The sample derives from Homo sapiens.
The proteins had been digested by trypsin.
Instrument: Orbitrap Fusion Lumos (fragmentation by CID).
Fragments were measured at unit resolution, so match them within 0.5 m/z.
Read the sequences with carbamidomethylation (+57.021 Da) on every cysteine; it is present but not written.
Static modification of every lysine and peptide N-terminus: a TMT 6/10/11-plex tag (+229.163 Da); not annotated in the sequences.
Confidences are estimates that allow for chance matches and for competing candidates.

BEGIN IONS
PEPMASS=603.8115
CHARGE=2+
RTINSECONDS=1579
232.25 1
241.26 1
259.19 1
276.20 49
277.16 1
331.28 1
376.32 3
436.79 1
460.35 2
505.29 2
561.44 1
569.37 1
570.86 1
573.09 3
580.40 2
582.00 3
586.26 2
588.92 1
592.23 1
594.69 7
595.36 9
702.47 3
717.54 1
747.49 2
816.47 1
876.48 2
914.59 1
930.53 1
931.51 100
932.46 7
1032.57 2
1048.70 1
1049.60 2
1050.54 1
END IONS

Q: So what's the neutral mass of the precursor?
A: 1205.608 Da = 2 × (m/z − 1.00728).

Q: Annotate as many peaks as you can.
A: y2 +TR (276.20), b2 +TE (460.35), b4 +IE (702.47), b5 +N (816.47), b6 +D (931.51), b7 +T (1032.57), precursor-H2O++ (594.69), b6 13C (932.46)

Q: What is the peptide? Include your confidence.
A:
- TEIENDTR | almost certain

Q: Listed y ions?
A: y2.